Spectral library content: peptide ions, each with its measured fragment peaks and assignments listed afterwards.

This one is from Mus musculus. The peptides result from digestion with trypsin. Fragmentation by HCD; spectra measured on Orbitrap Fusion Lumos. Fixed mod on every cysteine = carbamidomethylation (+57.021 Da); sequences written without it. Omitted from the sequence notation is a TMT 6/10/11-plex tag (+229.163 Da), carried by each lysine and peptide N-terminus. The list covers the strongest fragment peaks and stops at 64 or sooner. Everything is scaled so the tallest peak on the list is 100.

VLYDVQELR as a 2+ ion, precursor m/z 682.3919
110.071 [13]
136.076 [13] (Y immonium)
158.092 [6] (y1-NH3)
159.092 [3]
166.086 [5]
175.119 [29] (y1)
175.156 [3]
178.307 [7]
181.097 [6]
186.153 [4]
188.160 [7]
228.134 [5] (internal VQ)
230.170 [78] (intact tag)
248.180 [16]
251.150 [4]
258.108 [4] (internal QE)
271.176 [9] (y2-NH3)
273.134 [3]
288.203 [39] (y2)
292.129 [10]
301.129 [4]
301.243 [24] (a1)
315.259 [8]
329.238 [32] (b1)
343.254 [9]
344.213 [9]
347.171 [4]
357.177 [5] (internal VQE)
376.275 [11]
392.181 [7] (internal LYD)
404.747 [15]
411.177 [3]
418.744 [34]
429.302 [5]
442.322 [19] (b2)
444.301 [3]
445.305 [5]
457.297 [14]
484.756 [4]
545.301 [4] (y4)
558.344 [7]
586.339 [72]
605.386 [12] (b3)
644.372 [55] (y5)
671.429 [11]
699.423 [100]
720.412 [78] (b4)
759.399 [6] (y6)
791.484 [3] (a5)
808.486 [8]
819.480 [18] (b5)
836.480 [12]
919.539 [4] (a6)
922.462 [13] (y7)
947.538 [18] (b6)
1035.545 [31] (y8)
1048.583 [5] (a7)
1076.581 [16] (b7)
1134.613 [11]
1189.632 [4]
1191.632 [5]
1205.648 [5]
1206.652 [32]
1207.652 [32]
Est. probability: 99%

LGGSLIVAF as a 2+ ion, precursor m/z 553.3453
103.141 [6]
107.330 [5]
114.844 [6]
120.081 [21] (F immonium)
136.076 [9]
136.860 [6]
145.084 [6]
157.494 [7]
164.135 [9]
166.086 [18] (y1)
173.155 [8]
178.310 [63]
186.726 [8]
197.128 [7]
208.013 [7]
209.287 [9]
225.169 [8]
226.118 [9]
230.170 [50] (intact tag)
237.123 [11] (y2)
315.260 [12] (a1)
336.074 [9]
337.076 [16]
343.254 [21] (b1)
430.396 [9]
483.419 [9]
516.335 [10] (a4)
532.369 [9]
544.329 [35] (b4)
559.291 [11]
629.418 [32] (a5)
657.412 [100] (b5)
741.466 [10]
742.502 [9] (a6)
770.497 [56] (b6)
991.413 [10]
Est. probability: 99%

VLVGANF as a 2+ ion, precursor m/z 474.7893
120.081 [20] (F immonium)
136.076 [4]
166.086 [19] (y1)
169.133 [4]
178.309 [22]
187.107 [3]
188.070 [5]
188.159 [3]
200.070 [11]
217.097 [5]
221.092 [3]
230.170 [57] (intact tag)
231.112 [7]
234.123 [5]
239.033 [3]
245.092 [5]
246.076 [14]
248.180 [7]
263.102 [9] (y2-NH3)
280.129 [5] (y2)
288.134 [7]
301.243 [21] (a1)
307.735 [3]
315.259 [11]
327.117 [5]
329.238 [55] (b1)
343.254 [25]
369.941 [4]
376.274 [19]
377.239 [5]
414.327 [10] (a2)
434.261 [3]
442.322 [91] (b2)
456.337 [5]
490.322 [4]
492.266 [4]
505.296 [10]
506.317 [7]
513.396 [8] (a3)
529.521 [3]
531.334 [5]
541.390 [34] (b3)
552.457 [3]
562.377 [4]
567.440 [4]
591.333 [3]
598.412 [100] (b4)
604.366 [9]
618.380 [9]
619.397 [3]
621.343 [40]
633.411 [5]
637.321 [6]
641.454 [20] (a5)
669.449 [23] (b5)
676.421 [9]
699.302 [3]
705.411 [5]
719.093 [3]
730.295 [3]
733.406 [6]
783.492 [5] (b6)
784.476 [10]
849.454 [15]
Est. probability: 98%